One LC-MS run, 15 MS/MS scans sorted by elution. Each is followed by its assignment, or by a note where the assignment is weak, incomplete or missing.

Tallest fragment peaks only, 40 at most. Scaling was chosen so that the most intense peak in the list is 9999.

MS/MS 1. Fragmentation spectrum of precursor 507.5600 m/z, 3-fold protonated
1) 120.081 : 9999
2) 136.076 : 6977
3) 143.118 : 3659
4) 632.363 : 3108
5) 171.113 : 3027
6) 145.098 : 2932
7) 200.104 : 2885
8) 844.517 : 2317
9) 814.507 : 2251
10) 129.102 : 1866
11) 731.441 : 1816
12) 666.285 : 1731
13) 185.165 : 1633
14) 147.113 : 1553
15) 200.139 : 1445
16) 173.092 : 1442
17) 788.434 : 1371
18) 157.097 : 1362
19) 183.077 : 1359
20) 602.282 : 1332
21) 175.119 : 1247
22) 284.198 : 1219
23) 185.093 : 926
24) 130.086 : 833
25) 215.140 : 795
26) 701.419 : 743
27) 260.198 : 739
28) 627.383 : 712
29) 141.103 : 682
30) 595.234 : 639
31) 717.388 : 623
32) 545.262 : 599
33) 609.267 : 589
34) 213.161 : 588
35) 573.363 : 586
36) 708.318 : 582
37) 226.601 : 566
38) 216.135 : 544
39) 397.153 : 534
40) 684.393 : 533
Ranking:
  SPTGEVIFGGETM[Oxidation]R with an aluminium ion in place of three protons (+23.958 Da) (unlocalised) (0.40)
Ions assigned: 120.081 imm. F, 666.285 y6+, 157.097 a2+, 175.119 y1+, 185.093 b2+, 595.234 b6+, 609.267 y5+, 708.318 b7+

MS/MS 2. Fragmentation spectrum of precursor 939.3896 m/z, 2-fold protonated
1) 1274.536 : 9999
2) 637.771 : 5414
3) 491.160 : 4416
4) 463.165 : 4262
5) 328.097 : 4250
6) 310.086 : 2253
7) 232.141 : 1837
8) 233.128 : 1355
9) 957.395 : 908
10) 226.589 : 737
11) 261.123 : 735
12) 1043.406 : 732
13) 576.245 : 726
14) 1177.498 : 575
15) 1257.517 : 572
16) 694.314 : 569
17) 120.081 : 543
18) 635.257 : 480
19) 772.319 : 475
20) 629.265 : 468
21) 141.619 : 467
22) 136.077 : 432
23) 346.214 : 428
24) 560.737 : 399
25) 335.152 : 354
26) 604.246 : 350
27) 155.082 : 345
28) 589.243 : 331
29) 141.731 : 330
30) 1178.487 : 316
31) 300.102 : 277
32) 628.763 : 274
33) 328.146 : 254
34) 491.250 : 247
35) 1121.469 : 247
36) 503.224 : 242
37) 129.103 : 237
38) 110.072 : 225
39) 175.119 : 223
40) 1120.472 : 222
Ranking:
  C[Pyro-carbamidomethyl]SPYIPGYGQHC[Carbamidomethyl]QDGR (0.70)
Ions assigned: 1274.536 y11+, 637.771 y11++, 491.160 b4+, 463.165 a4+, 328.097 b3+, 310.086 b3-H2O+, 232.141 y2+, 233.128 internal PY-CO, 957.395 y8+, 261.123 internal PY, 1177.498 y10+, 1257.517 y11-NH3+, 694.314 y12++, 635.257 y5+, 772.319 y6+, 629.265 y11-NH3++, 136.077 imm. Y, 560.737 y9++, 604.246 b5+, 155.082 internal PG, 589.243 y10++, 300.102 a3+, 628.763 y11-H2O++, 1121.469 y9+ isotope, 503.224 internal PGYGQ, 110.072 imm. H, 175.119 y1+, 1120.472 y9+

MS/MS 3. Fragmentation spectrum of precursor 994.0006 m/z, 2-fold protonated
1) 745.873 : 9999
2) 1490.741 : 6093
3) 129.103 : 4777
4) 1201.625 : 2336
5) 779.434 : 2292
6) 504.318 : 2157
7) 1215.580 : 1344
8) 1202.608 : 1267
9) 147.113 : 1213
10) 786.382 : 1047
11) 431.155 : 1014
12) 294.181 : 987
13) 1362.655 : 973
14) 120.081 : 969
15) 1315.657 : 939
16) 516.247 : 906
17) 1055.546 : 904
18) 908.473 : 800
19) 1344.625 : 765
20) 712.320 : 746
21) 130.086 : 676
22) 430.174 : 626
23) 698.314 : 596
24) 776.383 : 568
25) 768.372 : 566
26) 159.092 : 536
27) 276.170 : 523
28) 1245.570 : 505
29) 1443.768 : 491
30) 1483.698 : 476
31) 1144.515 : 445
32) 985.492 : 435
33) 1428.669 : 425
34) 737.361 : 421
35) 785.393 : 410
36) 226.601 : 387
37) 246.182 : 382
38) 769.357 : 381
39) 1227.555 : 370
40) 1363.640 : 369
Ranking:
  WQ[Deamidated]DIKNPGSVNQDPIFK (0.85)
Ions assigned: 129.103 y1-H2O+, 1201.625 y11+, 504.318 y4+, 147.113 y1+, 786.382 b6+, 431.155 b3+, 294.181 y2+, 120.081 imm. F, 1315.657 y12+, 130.086 y1-NH3+, 768.372 b6-H2O+, 159.092 imm. W, 276.170 y2-H2O+, 1443.768 y13+, 1483.698 b13+, 985.492 precursor-NH3++, 769.357 b6-NH3+

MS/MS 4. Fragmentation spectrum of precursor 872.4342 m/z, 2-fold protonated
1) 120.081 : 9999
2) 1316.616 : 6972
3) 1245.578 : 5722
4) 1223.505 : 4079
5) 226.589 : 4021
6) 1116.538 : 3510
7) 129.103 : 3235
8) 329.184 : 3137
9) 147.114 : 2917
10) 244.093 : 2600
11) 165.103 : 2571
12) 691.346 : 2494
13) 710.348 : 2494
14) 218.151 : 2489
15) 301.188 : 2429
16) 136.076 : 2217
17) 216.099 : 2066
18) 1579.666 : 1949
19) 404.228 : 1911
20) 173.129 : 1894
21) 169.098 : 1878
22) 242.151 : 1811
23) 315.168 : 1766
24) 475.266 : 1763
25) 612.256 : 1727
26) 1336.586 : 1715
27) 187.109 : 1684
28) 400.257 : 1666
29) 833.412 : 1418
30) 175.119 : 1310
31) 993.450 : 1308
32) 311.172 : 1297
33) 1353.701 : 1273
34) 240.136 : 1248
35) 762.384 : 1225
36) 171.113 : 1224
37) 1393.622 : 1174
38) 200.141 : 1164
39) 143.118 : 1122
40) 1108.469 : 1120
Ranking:
  VSAGLAEN[Ammonia-loss]QSLSEAWAK (0.55)
  VSAGLAENQ[Ammonia-loss]SLSEAWAK (0.15)
Too few site-determining ions to place the modification firmly.
Ions assigned for the leading candidate: 1316.616 y12+, 1245.578 y11+, 1116.538 y10+, 129.103 y1-H2O+, 329.184 internal QSL, 147.114 y1+, 691.346 y6+, 218.151 y2+, 216.099 internal SAG, 404.228 y3+, 169.098 b2-H2O+, 242.151 internal AGL, 315.168 b4+, 475.266 y4+, 187.109 b2+, 311.172 internal QSL-H2O, 240.136 b3-H2O+, 200.141 y2-H2O+

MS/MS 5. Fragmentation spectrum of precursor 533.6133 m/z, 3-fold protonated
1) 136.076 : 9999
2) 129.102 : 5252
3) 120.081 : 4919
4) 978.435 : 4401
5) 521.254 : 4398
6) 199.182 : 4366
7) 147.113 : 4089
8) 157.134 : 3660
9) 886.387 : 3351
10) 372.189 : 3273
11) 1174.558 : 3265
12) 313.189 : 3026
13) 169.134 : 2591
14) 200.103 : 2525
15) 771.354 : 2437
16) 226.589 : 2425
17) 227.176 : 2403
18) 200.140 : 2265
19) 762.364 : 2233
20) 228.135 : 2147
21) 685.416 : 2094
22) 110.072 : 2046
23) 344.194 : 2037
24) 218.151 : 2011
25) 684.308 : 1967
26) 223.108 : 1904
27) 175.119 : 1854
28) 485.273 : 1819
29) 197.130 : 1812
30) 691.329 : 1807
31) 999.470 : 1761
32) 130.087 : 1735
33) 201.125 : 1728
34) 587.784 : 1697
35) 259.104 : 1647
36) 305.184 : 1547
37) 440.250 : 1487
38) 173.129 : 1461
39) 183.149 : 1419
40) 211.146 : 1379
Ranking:
  GSNIIILDSYTDSAK as its M+2 isotope (0.99)
Ions assigned: 136.076 imm. Y, 129.102 y1-H2O+, 521.254 y5+, 147.113 y1+, 886.387 y8+, 372.189 b4+, 771.354 y7+, 200.140 y2-H2O+, 344.194 a4+, 218.151 y2+, 485.273 b5+, 999.470 y9+, 130.087 y1-NH3+, 201.125 y2-NH3+, 259.104 b3+, 305.184 y3+

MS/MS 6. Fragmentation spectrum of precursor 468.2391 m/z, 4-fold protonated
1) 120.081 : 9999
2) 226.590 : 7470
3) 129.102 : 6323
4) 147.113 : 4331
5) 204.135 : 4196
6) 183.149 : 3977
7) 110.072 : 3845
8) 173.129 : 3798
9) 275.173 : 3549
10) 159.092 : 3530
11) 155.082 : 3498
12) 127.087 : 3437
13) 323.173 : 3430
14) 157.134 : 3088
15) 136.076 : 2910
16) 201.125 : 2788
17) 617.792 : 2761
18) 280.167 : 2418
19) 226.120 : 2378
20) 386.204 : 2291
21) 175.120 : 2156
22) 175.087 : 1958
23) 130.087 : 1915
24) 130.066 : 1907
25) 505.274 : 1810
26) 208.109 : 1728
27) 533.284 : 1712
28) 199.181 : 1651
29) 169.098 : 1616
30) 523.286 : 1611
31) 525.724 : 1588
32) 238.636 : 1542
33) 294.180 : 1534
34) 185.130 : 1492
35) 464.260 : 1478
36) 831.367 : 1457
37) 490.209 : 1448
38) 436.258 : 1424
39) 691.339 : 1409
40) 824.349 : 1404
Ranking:
  GPAPLSLALAHADIDEAGK with an aluminium ion in place of three protons (+23.958 Da); the site is not settled (0.90)
Ions assigned: 129.102 y1-H2O+, 147.113 y1+, 204.135 y2+, 110.072 imm. H, 173.129 internal LS-CO, 275.173 y3+, 155.082 b2+, 127.087 a2+, 323.173 b4+, 157.134 internal LA-CO, 201.125 internal LS, 617.792 y12++, 226.120 b3+, 386.204 y4-H2O+, 130.087 y1-NH3+, 505.274 b6-H2O+, 208.109 b3-H2O+, 169.098 internal PA, 523.286 b6+, 525.724 y10++, 185.130 internal LA, 490.209 y9++, 436.258 b5+

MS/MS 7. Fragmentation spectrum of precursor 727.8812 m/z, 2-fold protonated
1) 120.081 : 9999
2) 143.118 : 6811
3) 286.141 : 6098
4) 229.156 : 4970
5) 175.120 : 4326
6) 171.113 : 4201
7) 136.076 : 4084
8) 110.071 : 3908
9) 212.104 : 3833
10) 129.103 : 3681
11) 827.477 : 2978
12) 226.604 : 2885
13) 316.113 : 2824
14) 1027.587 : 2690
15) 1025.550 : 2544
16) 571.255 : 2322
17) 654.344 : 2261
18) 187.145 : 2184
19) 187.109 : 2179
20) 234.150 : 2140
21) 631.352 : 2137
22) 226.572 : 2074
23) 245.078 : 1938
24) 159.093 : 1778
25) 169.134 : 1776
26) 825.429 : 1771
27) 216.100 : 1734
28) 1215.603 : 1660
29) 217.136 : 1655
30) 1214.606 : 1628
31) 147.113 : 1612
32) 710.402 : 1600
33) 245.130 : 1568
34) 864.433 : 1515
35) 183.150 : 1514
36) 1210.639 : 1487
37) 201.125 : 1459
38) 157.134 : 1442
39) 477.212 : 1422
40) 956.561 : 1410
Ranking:
  FPGQSIDFFGALR (0.99)
Ions assigned: 120.081 imm. F, 175.120 y1+, 1025.550 y9+, 654.344 y12++, 825.429 y7+, 217.136 a2+, 710.402 y6+, 245.130 b2+, 1210.639 y11+

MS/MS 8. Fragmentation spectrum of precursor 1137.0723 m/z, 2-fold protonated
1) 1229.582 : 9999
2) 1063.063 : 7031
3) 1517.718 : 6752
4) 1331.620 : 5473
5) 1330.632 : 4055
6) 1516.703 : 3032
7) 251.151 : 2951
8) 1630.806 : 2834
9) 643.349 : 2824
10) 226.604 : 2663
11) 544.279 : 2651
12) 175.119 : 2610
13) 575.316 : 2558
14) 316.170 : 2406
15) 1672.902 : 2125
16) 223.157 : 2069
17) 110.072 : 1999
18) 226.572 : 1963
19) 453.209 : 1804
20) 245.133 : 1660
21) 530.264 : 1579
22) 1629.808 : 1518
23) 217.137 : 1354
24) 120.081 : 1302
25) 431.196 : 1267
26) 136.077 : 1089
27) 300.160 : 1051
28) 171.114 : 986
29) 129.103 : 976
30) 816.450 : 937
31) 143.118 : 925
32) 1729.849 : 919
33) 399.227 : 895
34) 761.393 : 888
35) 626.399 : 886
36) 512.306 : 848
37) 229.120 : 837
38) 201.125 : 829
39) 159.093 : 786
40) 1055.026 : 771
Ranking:
  IMAVEVLWTPQNEADALSER as its M+1 isotope (0.99)
Ions assigned: 1229.582 y11+, 1517.718 y13+ isotope, 1330.632 y12+, 1516.703 y13+, 1630.806 y14+ isotope, 643.349 b6+, 544.279 b5+, 175.119 y1+, 575.316 y5+, 316.170 b3+, 245.133 b2+, 1629.808 y14+, 217.137 a2+, 431.196 internal MAVE, 171.114 internal AV, 143.118 internal AV-CO, 399.227 internal AVEV, 761.393 y7+, 229.120 internal VE, 201.125 internal LS, 159.093 imm. W

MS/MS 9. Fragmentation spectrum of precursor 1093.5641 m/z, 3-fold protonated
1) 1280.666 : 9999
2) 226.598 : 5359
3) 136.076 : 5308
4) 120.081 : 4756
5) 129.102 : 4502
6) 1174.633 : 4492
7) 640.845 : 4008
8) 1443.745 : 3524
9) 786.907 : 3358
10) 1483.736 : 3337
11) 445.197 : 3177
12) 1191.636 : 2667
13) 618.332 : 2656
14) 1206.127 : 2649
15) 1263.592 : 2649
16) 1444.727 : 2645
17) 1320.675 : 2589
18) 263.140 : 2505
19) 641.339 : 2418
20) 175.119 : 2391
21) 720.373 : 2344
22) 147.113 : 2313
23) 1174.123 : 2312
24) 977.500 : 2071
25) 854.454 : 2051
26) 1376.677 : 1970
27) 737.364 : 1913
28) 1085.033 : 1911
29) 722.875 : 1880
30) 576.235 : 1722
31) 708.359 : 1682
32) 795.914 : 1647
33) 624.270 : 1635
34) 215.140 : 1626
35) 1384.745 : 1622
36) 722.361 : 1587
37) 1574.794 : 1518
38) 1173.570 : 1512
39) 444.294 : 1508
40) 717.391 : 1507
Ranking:
  SMYELLKPDGELITLMYPITDHVGGPPYK as its M+1 isotope (0.90)
Ions assigned: 1280.666 y12+, 136.076 imm. Y, 129.102 y1-H2O+, 640.845 y12++, 1443.745 y13+, 786.907 b14-H2O++, 618.332 y6+, 1263.592 b11+, 147.113 y1+, 854.454 y8+, 1376.677 b12+, 737.364 b6+, 795.914 b14++, 624.270 b5+, 215.140 internal IT, 722.361 y13++, 1574.794 y14+, 717.391 y7+

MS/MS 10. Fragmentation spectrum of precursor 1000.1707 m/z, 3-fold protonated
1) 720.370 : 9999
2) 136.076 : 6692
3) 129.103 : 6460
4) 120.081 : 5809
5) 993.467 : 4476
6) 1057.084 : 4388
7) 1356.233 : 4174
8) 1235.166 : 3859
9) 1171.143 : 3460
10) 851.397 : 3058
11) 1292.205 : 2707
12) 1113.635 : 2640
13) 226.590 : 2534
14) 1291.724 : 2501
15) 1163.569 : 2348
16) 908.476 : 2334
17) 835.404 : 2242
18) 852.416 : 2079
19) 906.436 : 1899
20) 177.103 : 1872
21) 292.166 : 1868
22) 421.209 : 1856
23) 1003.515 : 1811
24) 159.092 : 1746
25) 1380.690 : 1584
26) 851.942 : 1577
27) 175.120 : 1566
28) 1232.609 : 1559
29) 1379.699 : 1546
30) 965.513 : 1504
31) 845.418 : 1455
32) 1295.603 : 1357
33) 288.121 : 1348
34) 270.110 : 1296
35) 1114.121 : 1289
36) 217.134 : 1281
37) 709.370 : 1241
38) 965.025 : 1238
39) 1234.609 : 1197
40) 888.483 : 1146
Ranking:
  GFDPFGLGKPAEYLQFDLDSLDQNLAK (0.30)
  GFDPFGLGKPAEYLQFDIDSLDQNLAK (0.30)
The I/L forms fit the peaks equally well.
Ions assigned for the leading candidate: 136.076 imm. Y, 129.103 y1-H2O+, 120.081 imm. F, 177.103 a2+, 1003.515 y9+, 888.483 y8+

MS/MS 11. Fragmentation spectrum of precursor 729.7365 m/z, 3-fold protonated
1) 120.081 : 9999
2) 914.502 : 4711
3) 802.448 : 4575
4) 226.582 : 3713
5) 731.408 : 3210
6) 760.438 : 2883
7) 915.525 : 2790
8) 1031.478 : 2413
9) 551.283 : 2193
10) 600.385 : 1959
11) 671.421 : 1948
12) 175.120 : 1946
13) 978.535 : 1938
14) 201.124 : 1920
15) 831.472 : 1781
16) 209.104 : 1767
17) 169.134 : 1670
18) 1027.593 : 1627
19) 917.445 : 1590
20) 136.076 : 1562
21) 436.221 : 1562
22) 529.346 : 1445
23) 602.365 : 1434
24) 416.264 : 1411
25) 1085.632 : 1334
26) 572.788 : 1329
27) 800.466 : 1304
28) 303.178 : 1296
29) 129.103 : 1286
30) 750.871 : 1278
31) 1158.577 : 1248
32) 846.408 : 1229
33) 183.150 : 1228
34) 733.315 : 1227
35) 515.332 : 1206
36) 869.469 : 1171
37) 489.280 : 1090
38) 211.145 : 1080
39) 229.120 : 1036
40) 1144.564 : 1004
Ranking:
  AHPLFFGVTMGLLAEIINSR as its M+1 isotope (0.99)
Ions assigned: 120.081 imm. F, 802.448 y7+, 731.408 y6+, 915.525 y8+, 551.283 b10++, 175.120 y1+, 201.124 internal VT, 209.104 b2+, 602.365 y5+, 1085.632 y10+, 1158.577 b11+, 183.150 internal PL-CO, 869.469 b8+, 489.280 y4+, 211.145 internal PL

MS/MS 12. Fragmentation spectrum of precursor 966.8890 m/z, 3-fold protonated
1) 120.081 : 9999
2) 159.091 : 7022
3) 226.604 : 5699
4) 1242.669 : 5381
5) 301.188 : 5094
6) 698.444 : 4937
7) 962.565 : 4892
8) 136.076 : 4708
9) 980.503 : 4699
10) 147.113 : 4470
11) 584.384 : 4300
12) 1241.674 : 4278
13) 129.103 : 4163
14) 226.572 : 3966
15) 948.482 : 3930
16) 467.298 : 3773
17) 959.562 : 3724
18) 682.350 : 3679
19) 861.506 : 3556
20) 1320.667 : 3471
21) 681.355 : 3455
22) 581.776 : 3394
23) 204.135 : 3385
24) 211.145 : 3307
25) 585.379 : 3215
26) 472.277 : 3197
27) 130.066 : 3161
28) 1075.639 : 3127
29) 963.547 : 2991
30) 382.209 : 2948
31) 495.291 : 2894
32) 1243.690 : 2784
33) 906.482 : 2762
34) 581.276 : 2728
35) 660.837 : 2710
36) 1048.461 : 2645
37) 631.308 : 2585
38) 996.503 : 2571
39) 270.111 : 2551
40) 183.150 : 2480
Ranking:
  IPIPASLLAGAC[Carbamidomethyl]AGVSQTLLTYPLELVK as its M+3 isotope (0.60)
Ions assigned: 698.444 y6+, 962.565 y8+, 136.076 imm. Y, 147.113 y1+, 129.103 y1-H2O+, 861.506 y7+, 211.145 b2+, 1075.639 y9+, 183.150 a2+

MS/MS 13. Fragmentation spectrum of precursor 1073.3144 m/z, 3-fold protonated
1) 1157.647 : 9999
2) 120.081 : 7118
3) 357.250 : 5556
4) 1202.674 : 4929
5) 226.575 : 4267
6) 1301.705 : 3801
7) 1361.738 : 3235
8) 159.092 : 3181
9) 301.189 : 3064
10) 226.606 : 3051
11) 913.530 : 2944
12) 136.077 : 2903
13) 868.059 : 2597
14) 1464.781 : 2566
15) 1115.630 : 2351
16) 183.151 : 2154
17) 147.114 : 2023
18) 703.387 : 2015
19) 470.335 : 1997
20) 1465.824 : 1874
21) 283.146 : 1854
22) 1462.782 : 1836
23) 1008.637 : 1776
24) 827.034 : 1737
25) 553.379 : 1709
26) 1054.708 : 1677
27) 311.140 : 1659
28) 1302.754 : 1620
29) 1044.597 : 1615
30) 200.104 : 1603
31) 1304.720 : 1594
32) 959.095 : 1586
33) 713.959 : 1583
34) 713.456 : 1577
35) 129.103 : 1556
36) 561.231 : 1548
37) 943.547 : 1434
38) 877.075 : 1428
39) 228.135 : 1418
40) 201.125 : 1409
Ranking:
  RGLLLKFLILGGGSLLTYVSATSTGEVLPIK as its M+1 isotope (0.90)
Ions assigned: 120.081 imm. F, 357.250 y3+, 1202.674 y12+, 136.077 imm. Y, 868.059 b17-H2O++, 1464.781 y14+, 1115.630 y11+, 147.114 y1+, 470.335 y4+, 553.379 b5+, 1054.708 b9+, 1044.597 y10+, 713.959 b14++ isotope, 713.456 b14++, 129.103 y1-H2O+, 943.547 y9+, 877.075 b17++, 228.135 internal LGG

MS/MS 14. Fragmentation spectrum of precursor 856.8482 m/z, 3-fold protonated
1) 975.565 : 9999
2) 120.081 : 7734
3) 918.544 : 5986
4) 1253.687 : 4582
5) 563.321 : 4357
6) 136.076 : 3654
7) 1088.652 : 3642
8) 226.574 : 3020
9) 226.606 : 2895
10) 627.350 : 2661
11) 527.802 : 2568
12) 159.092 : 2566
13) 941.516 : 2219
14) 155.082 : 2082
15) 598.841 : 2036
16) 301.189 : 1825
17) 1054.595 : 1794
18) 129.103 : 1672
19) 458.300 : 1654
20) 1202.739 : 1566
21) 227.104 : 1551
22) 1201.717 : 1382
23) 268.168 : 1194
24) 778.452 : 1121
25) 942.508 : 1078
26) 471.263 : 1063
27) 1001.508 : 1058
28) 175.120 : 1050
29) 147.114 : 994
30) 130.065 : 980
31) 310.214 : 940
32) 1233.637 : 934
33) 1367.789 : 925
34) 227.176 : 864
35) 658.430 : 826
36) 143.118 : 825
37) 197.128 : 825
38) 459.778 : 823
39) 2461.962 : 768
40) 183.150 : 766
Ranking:
  IPGGSPVLGYLAAGILIGPYGLSIIR as its M+1 isotope (0.85)
Ions assigned: 975.565 y9+, 918.544 y8+, 1253.687 b14+, 136.076 imm. Y, 1088.652 y10+, 941.516 b10+, 155.082 internal PG, 1054.595 b11+, 1201.717 y11+, 268.168 b3+, 778.452 b9+, 175.120 y1+, 310.214 internal PVL, 227.176 internal IL, 658.430 y6+, 197.128 internal PV, 459.778 y8++, 183.150 a2+

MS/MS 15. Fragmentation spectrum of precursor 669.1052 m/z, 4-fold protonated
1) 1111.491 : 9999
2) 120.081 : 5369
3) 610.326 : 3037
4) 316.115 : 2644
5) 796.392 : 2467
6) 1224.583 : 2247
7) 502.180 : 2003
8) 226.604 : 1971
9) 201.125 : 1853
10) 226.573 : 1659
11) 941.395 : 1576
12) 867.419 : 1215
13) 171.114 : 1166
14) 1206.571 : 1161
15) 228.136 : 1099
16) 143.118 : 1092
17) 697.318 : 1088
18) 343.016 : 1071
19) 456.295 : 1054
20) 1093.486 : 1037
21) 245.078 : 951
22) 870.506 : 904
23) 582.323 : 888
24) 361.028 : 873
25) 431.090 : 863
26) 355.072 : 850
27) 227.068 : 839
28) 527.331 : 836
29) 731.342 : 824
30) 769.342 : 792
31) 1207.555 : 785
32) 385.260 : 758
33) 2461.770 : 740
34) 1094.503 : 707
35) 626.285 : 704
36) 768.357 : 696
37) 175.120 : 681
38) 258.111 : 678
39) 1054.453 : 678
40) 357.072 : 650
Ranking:
  DQTC[Carbamidomethyl]LIIEDLVTSGASVLETAAPLR as its M+1 isotope (0.90)
Ions assigned: 456.295 y4+, 870.506 y8+, 227.068 b2-NH3+, 527.331 y5+, 731.342 b6+, 385.260 y3+, 175.120 y1+

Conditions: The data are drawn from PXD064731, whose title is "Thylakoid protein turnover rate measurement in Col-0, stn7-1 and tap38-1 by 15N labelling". The sample was prepared from Arabidopsis thaliana. Sample details: strain: Col-0; genotype: wild type; treatment: 15N metabolic labelling. The protease here was trypsin. The peptide ions were fragmented by HCD; the mass spectrometer was Orbitrap Exploris 240.